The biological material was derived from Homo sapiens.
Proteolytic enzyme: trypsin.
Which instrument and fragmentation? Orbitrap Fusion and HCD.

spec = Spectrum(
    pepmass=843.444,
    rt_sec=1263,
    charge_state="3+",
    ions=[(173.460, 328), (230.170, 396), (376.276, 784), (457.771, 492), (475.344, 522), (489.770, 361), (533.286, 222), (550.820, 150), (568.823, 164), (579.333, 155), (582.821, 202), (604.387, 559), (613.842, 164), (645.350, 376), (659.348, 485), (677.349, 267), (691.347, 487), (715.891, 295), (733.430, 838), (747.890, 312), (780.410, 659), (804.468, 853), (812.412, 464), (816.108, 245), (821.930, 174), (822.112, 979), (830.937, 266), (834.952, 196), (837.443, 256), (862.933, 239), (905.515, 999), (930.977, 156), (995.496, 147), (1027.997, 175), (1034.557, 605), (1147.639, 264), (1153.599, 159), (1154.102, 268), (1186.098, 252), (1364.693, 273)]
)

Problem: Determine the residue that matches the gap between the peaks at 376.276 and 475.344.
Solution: Between the peaks lies a gap of 99.068, matching valine (V), for which the residue mass is 99.068.

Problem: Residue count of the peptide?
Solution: Residue count: 16.

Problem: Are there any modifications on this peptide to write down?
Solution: Yes. To report: a TMT 6/10/11-plex tag on the N-terminus, a TMT 6/10/11-plex tag on K1, oxidation on M2, carbamidomethylation on C8 and a TMT 6/10/11-plex tag on K16.

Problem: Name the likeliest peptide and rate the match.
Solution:
1) [+229.1629]-K[+229.1629]M[+15.9949]EDSVGC[+57.0215]LETAEEVK[+229.1629] (99%)

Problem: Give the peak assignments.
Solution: 230.170 -> cleaved tag, 376.276 -> y(1), 475.344 -> y(2), 489.770 -> b(4)²⁺, 533.286 -> b(5)²⁺, 582.821 -> b(6)²⁺, 604.387 -> y(3), 691.347 -> b(8)²⁺, 733.430 -> y(4), 747.890 -> b(9)²⁺, 804.468 -> y(5), 812.412 -> b(10)²⁺, 822.112 -> precursor-CH4SO³⁺, 837.443 -> precursor-H2O³⁺, 862.933 -> b(11)²⁺, 905.515 -> y(6), 1034.557 -> y(7), 1147.639 -> y(8), 1364.693 -> y(10)